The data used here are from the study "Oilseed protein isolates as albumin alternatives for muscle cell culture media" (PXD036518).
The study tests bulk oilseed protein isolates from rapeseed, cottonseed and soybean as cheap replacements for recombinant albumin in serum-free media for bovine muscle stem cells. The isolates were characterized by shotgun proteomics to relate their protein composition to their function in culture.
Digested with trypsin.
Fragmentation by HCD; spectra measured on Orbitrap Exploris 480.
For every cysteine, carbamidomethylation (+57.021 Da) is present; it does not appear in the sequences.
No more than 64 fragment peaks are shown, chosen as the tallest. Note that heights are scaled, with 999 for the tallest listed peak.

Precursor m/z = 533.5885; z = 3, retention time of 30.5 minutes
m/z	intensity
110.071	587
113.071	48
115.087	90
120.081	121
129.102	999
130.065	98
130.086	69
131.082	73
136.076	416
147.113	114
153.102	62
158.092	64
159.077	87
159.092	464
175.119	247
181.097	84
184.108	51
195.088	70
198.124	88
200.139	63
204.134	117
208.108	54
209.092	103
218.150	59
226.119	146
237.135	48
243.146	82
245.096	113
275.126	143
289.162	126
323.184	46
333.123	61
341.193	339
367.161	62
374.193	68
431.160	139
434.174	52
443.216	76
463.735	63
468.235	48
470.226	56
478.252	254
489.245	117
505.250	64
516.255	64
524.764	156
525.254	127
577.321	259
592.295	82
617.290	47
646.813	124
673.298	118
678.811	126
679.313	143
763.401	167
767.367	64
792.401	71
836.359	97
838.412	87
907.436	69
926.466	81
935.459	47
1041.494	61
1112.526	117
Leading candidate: KNPM[Oxidation]ADYWVHHGK [99%]
Mass error: -1.4 ppm
Backbone bonds with an ion: 10 of 12
Precursor neutral mass: 1597.744 Da
Matched peaks: y1-18 = 129.102, H immonium = 110.071, W immonium = 159.092, Y immonium = 136.076, y3 = 341.193, y5 = 577.321, y4 = 478.252, y6 = 763.401, b2-17 = 226.119, HH internal = 275.126, y11(2+) 13C = 679.313, PM[Oxidation]AD internal = 431.160, y5(2+) = 289.162, y11(2+) = 678.811, y11-64(2+) = 646.813, b6 = 673.298, y2 = 204.134, y9 = 1112.526, y1 = 147.113, PM[Oxidation] internal = 245.096, b7 = 836.359, b2 = 243.146, y7 = 926.466, HG internal = 195.088, y1-17 = 130.086, VHH internal = 374.193, y7(2+) = 463.735, y8 = 1041.494, VH internal = 237.135, b2-18(2+) = 113.071, y3-18 = 323.184